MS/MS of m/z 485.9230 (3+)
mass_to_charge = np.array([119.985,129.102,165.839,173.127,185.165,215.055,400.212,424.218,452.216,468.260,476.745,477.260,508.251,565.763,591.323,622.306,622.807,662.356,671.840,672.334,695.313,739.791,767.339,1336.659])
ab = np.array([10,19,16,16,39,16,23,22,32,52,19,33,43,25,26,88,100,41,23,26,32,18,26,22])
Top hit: IVLDDTHASSNKR, firm, 99%
Modifications: none; Molecular formula: C60H102N20O22; Error: -0.4 ppm
Peaks accounted for:
591.32,y5
662.36,y6
400.21,y7^2
508.25,y9^2
565.76,y10^2
622.31,y11^2
671.84,y12^2
476.75,b9^2
424.22,b8-18^2
185.17,a2
622.81,y11^2 isotope

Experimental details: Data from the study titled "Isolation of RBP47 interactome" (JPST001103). Species: Arabidopsis thaliana. Experimental condition: material: leaf; extract: anti-GFP immunoprecipitate, on-bead tryptic digest. Cleaved with trypsin. The instrument in this experiment was LTQ Orbitrap.